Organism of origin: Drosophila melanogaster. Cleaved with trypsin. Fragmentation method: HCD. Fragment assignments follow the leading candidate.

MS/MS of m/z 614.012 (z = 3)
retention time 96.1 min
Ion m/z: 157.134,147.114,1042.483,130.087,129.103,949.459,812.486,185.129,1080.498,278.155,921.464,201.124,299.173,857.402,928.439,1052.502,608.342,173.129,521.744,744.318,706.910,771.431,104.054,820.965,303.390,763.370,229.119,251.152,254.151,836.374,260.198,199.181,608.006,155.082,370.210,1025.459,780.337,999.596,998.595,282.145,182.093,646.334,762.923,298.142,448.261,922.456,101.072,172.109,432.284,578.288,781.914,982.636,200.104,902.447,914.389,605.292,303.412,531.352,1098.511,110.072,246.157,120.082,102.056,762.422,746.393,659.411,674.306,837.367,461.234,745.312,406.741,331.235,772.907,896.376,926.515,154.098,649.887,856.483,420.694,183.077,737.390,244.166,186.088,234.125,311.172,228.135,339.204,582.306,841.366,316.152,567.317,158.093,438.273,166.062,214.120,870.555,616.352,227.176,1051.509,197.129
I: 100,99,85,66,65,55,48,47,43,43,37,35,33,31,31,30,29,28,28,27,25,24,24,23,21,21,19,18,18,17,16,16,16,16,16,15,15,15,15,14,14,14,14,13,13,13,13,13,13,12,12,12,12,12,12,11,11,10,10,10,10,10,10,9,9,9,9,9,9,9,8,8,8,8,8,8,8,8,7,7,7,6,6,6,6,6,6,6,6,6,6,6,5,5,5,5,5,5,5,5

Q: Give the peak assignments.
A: {"y1": 147.114, "y2": 260.198, "y3": 331.235, "y4": 432.284, "y5": 531.352, "y6": 659.411, "y9": 982.636, "y11^2": 649.887, "y12^2": 706.910, "y13^2": 771.431, "y14^2": 820.965, "y15^2": 856.483, "b2": 200.104, "b3": 299.173, "y1-H2O": 129.103, "y1-NH3": 130.087, "y13-H2O^2": 762.422, "y13-NH3^2": 762.923, "b2-H2O": 182.093, "b2-NH3": 183.077, "b3-NH3": 282.145, "b7-NH3": 841.366, "b7-H2O^2": 420.694, "b9-NH3": 1051.509, "b10-H2O^2": 582.306, "b11-H2O^2": 646.334, "b13-H2O^2": 746.393, "b14-H2O^2": 781.914, "a1": 101.072, "a2": 172.109, "precursor-H2O^3": 608.006, "precursor-NH3^3": 608.342, "immonium E": 102.056}

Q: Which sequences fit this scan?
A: QAVENC(cam)RPLLQVTAIK (99%)

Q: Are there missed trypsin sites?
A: Missed sites: 0.

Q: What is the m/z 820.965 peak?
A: What appears at m/z 820.965 is y14^2, namely the last 14 residues (VENCRPLLQVTAIK), charge 2+.